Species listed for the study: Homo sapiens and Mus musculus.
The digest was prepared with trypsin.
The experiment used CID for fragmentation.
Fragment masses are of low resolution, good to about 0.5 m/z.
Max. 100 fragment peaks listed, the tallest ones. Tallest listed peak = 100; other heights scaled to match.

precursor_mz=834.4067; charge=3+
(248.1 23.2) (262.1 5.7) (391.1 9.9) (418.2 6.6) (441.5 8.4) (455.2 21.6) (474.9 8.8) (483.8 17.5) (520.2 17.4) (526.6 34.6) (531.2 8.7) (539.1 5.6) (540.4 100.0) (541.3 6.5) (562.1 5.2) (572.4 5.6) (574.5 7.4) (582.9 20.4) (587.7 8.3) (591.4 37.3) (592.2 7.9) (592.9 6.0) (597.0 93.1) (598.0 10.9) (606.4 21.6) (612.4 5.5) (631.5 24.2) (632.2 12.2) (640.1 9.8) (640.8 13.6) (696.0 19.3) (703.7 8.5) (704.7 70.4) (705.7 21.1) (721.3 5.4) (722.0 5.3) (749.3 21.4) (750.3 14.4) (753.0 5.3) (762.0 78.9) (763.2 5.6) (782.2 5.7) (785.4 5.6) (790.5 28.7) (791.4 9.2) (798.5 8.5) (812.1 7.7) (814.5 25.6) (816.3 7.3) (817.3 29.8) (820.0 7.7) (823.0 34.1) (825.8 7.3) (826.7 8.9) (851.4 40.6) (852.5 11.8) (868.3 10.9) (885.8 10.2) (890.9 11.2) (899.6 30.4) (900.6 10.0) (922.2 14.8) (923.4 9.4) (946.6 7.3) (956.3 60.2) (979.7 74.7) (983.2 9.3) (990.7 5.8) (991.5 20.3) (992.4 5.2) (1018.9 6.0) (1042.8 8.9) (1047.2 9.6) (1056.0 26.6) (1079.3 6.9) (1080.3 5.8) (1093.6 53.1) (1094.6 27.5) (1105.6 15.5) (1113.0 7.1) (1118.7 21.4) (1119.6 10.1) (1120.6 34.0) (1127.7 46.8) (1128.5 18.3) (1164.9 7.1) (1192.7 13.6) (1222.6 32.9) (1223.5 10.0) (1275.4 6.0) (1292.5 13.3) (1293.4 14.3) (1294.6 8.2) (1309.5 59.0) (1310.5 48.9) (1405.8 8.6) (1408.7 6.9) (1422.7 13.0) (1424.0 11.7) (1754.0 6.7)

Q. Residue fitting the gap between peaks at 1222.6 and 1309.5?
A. The difference is 86.9, which corresponds to serine (S), residue mass 87.0.

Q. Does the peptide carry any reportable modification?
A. Yes, this peptide has a TMT 6/10/11-plex tag on the N-terminus and carbamidomethylation on C6.

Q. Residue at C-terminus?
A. Arginine (R)

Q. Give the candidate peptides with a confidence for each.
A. [+229.1629]-TSHGHC[+57.0215]GLLSENGAFLAEESR - secure

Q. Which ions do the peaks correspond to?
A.
mz,ion
540.4,b8++
597.0,b9++
762.0,b12++
979.7,y9
956.3,b16++
1309.5,y12
1093.6,y10
1310.5,y12 isotope
851.4,y7
591.4,y5
1120.6,b19++
1222.6,y11
899.6,b15++
790.5,b13++
1094.6,y10 isotope
1056.0,b18++
631.5,b10-H2O++
455.2,b6++
749.3,b5
991.5,b17++
696.0,b11-H2O++
483.8,b7++
520.2,y4
1192.7,b9
640.8,b10++
1422.7,y13
852.5,y7 isotope
1223.5,y11 isotope
391.1,y3
1047.2,b18-H2O++
1042.8,y19++
592.2,y5 isotope
825.8,b14++
1408.7,b11
418.2,b2
262.1,y2
612.4,b4
753.0,b12-H2O++

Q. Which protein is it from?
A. Delta-aminolevulinic acid dehydratase (Alad, P10518, Mus musculus), residues 127 to 147.

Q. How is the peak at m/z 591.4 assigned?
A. m/z 591.4, ion y5, the last 5 residues (AEESR), charge 1+.

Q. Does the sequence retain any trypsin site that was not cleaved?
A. Missed sites: 0.